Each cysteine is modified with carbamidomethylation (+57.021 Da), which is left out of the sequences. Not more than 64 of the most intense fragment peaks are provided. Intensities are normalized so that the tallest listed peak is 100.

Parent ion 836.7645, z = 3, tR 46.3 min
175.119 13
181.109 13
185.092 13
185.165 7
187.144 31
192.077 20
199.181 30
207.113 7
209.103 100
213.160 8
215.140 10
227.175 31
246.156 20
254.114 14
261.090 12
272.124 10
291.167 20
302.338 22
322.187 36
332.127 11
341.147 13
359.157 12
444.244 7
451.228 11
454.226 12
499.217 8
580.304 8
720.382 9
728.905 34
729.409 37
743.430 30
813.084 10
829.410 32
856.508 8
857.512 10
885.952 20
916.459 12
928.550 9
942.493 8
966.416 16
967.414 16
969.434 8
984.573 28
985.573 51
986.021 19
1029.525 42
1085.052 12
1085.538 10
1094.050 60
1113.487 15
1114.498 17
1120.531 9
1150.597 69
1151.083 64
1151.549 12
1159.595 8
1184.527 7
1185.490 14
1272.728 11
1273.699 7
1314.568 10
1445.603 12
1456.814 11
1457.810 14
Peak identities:
- y1, 175.119
- y9, 1159.595
- y9(2+), 580.304
- y14(2+), 829.410
- y15(2+), 885.952
- y16(2+), 942.493
- y18(2+), 1029.525
- y19(2+), 1094.050
- y20(2+), 1150.597
- y21(3+), 813.084
- b2, 209.103
- b3, 322.187
- b4, 451.228
- y19-18(2+), 1085.052
- y19-17(2+), 1085.538
- a2, 181.109
- internal-PSAQD, 499.217
Assignment: AHIESSILPSAQDLEETLENRR - highly likely
PTMs: none
Elemental formula: C105H174N32O39
Theoretical neutral mass: 2507.2616 Da
Error: +4.0 ppm
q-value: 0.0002
Order taken from the database: P9-D13, L14-R21
Looks chimeric with: TIPSSSIGALPILESGK (2+), giving b2 215.140, y3 291.167, y7 743.430, y8 856.508, y10 984.573

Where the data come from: The sample was sourced from Giardia duodenalis assemblage B. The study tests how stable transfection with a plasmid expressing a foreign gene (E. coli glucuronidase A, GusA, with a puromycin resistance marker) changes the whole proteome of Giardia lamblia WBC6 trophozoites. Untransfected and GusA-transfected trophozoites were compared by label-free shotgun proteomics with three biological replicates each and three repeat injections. Sample conditions: strain: WBC6; material: trophozoites; genotype: wild type (untransfected); medium: modified TYI-S-33. Enzyme used for proteolysis: trypsin. Mass spectrometer: Q Exactive HF. Fragmentation method: HCD.